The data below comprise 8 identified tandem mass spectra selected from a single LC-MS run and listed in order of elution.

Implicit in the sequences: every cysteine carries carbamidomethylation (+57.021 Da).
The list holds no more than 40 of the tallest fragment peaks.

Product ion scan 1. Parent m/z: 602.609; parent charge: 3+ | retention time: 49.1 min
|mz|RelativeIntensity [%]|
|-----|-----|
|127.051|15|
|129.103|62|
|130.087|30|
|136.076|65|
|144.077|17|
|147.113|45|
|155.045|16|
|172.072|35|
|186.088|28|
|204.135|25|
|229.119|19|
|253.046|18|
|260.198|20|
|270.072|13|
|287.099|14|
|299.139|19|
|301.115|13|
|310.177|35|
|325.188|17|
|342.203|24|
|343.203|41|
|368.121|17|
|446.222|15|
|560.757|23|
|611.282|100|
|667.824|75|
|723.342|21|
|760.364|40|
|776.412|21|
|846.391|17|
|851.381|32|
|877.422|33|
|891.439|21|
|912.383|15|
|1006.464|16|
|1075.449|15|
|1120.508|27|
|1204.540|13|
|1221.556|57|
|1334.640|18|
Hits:
1) NGDGQITNDDRYFYK 0.99
Identified fragments: 147.113: y1; 310.177: y2; 776.412: y5; 891.439: y6; 446.222: y6++; 1006.464: y7; 1120.508: y8; 560.757: y8++; 1221.556: y9; 611.282: y9++; 1334.640: y10; 667.824: y10++; 760.364: y12++; 846.391: y14++; 172.072: b2; 287.099: b3; 129.103: y1-H2O; 130.087: y1-NH3; 1204.540: y9-NH3; 723.342: y11-NH3++; 155.045: b2-NH3; 270.072: b3-NH3; 144.077: a2; 186.088: internal GQ; 301.115: internal DGQ; 136.076: immonium Y

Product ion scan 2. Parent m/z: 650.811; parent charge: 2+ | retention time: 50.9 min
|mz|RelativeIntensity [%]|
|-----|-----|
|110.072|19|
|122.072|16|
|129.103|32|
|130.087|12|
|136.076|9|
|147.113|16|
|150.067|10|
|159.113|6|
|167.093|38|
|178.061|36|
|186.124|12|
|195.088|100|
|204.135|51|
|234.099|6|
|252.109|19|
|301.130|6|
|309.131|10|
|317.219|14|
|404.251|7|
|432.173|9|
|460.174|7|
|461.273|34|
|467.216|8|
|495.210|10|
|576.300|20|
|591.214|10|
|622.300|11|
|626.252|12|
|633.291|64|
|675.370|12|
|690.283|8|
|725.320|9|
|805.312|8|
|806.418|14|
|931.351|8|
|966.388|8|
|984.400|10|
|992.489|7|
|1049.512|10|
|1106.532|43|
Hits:
1) GHGGWMVDGSIGK 0.99
Identified fragments: 147.113: y1; 204.135: y2; 317.219: y3; 404.251: y4; 461.273: y5; 576.300: y6; 675.370: y7; 992.489: y9; 1049.512: y10; 1106.532: y11; 622.300: y12++; 195.088: b2; 252.109: b3; 309.131: b4; 495.210: b5; 626.252: b6; 725.320: b7; 984.400: b10; 129.103: y1-H2O; 130.087: y1-NH3; 186.124: y2-H2O; 234.099: b3-H2O; 966.388: b10-H2O; 167.093: a2; 467.216: a5; 301.130: internal GGW; 432.173: internal GGWM; 110.072: immonium H

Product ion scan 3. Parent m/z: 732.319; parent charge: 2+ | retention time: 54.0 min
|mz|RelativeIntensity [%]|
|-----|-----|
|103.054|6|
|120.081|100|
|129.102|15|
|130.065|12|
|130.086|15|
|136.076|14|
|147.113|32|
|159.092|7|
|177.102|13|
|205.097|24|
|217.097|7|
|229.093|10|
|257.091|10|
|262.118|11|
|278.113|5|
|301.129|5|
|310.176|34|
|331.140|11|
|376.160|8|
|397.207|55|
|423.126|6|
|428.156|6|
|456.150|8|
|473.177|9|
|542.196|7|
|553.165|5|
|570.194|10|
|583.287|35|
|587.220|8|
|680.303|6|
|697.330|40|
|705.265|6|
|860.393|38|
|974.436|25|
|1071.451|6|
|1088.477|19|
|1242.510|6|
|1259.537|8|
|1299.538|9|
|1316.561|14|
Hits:
1) FGGNNNYNWSYK 0.99
Identified fragments: 147.113: y1; 310.176: y2; 397.207: y3; 583.287: y4; 697.330: y5; 860.393: y6; 974.436: y7; 1088.477: y8; 1259.537: y10; 1316.561: y11; 205.097: b2; 262.118: b3; 376.160: b4; 129.102: y1-H2O; 130.086: y1-NH3; 680.303: y5-NH3; 1071.451: y8-NH3; 1242.510: y10-NH3; 473.177: b5-NH3; 587.220: b6-NH3; 177.102: a2; 229.093: internal NN; 278.113: internal NY; 301.129: internal NW; 120.081: immonium F; 136.076: immonium Y; 159.092: immonium W

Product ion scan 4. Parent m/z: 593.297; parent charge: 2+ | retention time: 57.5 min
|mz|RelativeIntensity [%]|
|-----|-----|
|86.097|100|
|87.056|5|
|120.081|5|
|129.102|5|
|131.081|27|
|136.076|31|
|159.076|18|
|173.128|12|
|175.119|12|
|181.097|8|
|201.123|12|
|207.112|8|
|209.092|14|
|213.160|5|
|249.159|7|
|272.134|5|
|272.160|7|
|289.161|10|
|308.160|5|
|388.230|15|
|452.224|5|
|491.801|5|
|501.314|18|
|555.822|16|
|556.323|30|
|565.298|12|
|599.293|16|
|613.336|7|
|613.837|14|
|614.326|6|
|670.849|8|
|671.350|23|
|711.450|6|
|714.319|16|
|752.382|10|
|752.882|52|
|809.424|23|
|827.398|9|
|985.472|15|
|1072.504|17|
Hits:
1) ISGTLDFYNR 0.99
Identified fragments: 175.119: y1; 289.161: y2; 452.224: y3; 599.293: y4; 714.319: y5; 827.398: y6; 985.472: y8; 1072.504: y9; 201.123: b2; 272.134: y2-NH3; 173.128: a2; 86.097: immonium L/I; 87.056: immonium N; 120.081: immonium F; 136.076: immonium Y
Likely interfering peptide: SALYDDERNPLIVGGR, charge 3, m/z 592.31; its peaks: 159.076: b2; 272.160: b3; 388.230: y4; 501.314: y5; 711.450: y7

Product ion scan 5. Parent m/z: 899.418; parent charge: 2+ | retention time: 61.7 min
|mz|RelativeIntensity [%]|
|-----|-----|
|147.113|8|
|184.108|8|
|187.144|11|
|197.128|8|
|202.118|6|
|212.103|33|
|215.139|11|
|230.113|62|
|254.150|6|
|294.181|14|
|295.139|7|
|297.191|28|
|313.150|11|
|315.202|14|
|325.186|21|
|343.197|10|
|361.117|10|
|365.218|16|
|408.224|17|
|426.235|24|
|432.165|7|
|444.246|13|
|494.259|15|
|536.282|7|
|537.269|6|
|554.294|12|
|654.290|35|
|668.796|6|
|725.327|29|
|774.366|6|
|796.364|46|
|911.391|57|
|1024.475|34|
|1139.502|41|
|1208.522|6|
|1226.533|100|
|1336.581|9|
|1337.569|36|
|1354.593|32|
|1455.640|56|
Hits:
1) AGTLTQSDIDAACEAFK 0.99
Identified fragments: 147.113: y1; 294.181: y2; 365.218: y3; 494.259: y4; 654.290: y5; 725.327: y6; 796.364: y7; 911.391: y8; 1024.475: y9; 1139.502: y10; 1226.533: y11; 1354.593: y12; 1455.640: y13; 230.113: b3; 343.197: b4; 444.246: b5; 774.366: b8; 1208.522: y11-H2O; 1336.581: y12-H2O; 1337.569: y12-NH3; 668.796: y12-H2O++; 212.103: b3-H2O; 325.186: b4-H2O; 426.235: b5-H2O; 554.294: b6-H2O; 202.118: a3; 315.202: a4; 187.144: internal TL-CO; 197.128: internal TL-H2O; 215.139: internal TL; 361.117: internal ACE

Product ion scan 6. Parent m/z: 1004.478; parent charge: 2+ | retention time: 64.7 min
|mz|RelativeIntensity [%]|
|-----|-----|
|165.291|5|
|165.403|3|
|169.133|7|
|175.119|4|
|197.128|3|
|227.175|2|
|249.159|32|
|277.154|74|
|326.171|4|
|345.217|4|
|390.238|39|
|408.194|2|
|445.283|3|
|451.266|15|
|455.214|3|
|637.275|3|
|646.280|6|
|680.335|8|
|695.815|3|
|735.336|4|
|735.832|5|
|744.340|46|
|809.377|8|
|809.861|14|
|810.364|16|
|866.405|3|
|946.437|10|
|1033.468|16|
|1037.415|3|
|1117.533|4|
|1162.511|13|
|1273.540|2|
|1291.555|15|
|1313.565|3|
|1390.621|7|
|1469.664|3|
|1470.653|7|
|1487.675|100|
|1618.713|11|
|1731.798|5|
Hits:
1) YLLMPVEESHENDYIR 0.99
Identified fragments: 175.119: y1; 451.266: y3; 680.335: y5; 809.377: y6; 946.437: y7; 1033.468: y8; 1162.511: y9; 1291.555: y10; 646.280: y10++; 1390.621: y11; 695.815: y11++; 1487.675: y12; 744.340: y12++; 1618.713: y13; 809.861: y13++; 1731.798: y14; 866.405: y14++; 277.154: b2; 390.238: b3; 1273.540: y10-H2O; 637.275: y10-H2O++; 1469.664: y12-H2O; 1470.653: y12-NH3; 735.336: y12-H2O++; 735.832: y12-NH3++; 249.159: a2; 169.133: internal PV-CO; 197.128: internal PV; 227.175: internal LL; 326.171: internal PVE; 455.214: internal PVEE; 810.364: y13++ M+1

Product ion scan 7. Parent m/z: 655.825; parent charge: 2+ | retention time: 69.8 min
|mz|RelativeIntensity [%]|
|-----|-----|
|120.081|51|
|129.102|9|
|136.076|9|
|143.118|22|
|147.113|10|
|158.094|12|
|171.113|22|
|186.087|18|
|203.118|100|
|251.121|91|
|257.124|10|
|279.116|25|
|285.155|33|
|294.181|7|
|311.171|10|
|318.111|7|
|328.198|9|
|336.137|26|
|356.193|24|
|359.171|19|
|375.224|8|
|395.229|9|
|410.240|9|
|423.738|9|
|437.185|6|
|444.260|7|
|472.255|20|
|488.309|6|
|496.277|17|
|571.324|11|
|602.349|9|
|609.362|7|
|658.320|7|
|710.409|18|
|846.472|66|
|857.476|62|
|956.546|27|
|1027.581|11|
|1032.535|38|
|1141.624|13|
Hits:
1) FMGEPFNLVEK 0.99
Identified fragments: 147.113: y1; 375.224: y3; 488.309: y4; 602.349: y5; 846.472: y7; 423.738: y7++; 1032.535: y9; 279.116: b2; 336.137: b3; 129.102: y1-H2O; 251.121: a2; 318.111: internal MGE; 359.171: internal PFN; 472.255: internal PFNL; 571.324: internal PFNLV; 120.081: immonium F
Likely interfering peptide: VANAVFTITTFK, charge 2, m/z 656.37; its peaks: 171.113: b2; 285.155: b3; 294.181: y2; 356.193: b4; 395.229: y3; 496.277: y4; 609.362: y5; 710.409: y6; 857.476: y7; 956.546: y8; 1027.581: y9; 1141.624: y10

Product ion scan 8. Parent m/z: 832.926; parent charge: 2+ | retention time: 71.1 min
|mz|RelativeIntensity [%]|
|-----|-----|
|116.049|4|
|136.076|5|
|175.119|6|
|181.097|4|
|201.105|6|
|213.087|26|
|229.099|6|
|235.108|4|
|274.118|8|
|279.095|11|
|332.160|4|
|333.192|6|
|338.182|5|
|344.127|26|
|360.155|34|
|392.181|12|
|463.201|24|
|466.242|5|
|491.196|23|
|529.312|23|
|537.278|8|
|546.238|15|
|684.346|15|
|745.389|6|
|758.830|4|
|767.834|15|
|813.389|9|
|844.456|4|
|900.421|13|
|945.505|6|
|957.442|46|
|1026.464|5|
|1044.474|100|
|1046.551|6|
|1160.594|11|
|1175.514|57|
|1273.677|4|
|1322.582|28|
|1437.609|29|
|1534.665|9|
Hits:
1) YDIINTTVTDPVWK 0.90
Identified fragments: 333.192: y2; 529.312: y4; 745.389: y6; 844.456: y7; 945.505: y8; 1046.551: y9; 1160.594: y10; 1273.677: y11; 279.095: b2; 392.181: b3; 136.076: immonium Y
Likely interfering peptide: MPDFMSGSEFAQYR, charge 2, m/z 833.35; its peaks: 175.119: y1; 229.099: b2; 338.182: y2; 344.127: b3; 466.242: y3; 491.196: b4; 537.278: y4; 684.346: y5; 813.389: y6; 900.421: y7; 957.442: y8; 1044.474: y9; 1175.514: y10; 1322.582: y11; 1437.609: y12; 1534.665: y13

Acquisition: The sample material stems from Segatella baroniae B14. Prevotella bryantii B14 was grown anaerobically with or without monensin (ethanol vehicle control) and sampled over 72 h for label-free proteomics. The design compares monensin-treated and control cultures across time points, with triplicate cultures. Sample conditions: strain: B14; material: cells; medium: M2-B. Digested with trypsin. Instrument: Q Exactive HF, HCD.